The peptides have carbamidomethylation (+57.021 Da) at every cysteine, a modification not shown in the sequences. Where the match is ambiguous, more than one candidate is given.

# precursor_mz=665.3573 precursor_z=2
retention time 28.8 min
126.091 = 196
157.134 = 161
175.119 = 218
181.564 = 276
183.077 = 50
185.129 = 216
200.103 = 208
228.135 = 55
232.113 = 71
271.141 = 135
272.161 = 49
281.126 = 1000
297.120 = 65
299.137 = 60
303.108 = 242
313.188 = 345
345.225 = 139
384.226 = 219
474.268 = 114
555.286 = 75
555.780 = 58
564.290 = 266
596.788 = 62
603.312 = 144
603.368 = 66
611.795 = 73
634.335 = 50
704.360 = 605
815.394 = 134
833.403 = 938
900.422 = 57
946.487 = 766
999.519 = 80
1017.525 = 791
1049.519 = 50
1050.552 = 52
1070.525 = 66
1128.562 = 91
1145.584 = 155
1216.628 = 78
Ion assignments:
* 126.091 = imm K(ac)-NH3
* 157.134 = a2
* 175.119 = y1
* 185.129 = b2
* 200.103 = internal-AQ
* 271.141 = internal-AQA
* 313.188 = b3
* 345.225 = y2
* 384.226 = b4
* 474.268 = y3
* 564.290 = y9-H2O++
* 603.312 = y4
* 704.360 = y5
* 815.394 = y6-H2O
* 833.403 = y6
* 946.487 = y7
* 999.519 = y8-H2O
* 1017.525 = y8
* 1128.562 = y9-NH3
* 1145.584 = y9
* 1216.628 = y10
Peptide candidates:
1. LAQALETEEK[Acetyl]R - confident
Formula: C56H96N16O21
Calculated monoisotopic mass: 1328.6936 Da
Error: +4.8 ppm
Explained intensity: 71%
Bonds covered: 10 of 10
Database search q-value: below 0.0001
Organism: Saccharomyces cerevisiae
Neutral mass: 1328.700 Da
Stretches of unproven order: none

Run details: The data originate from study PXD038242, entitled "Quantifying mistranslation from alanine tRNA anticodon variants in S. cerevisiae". Species sampled: Saccharomyces cerevisiae. The sample: material: cells; medium: medium lacking leucine and uracil. The digest was prepared with trypsin. Instrument used: Orbitrap Eclipse. Fragmentation used: HCD.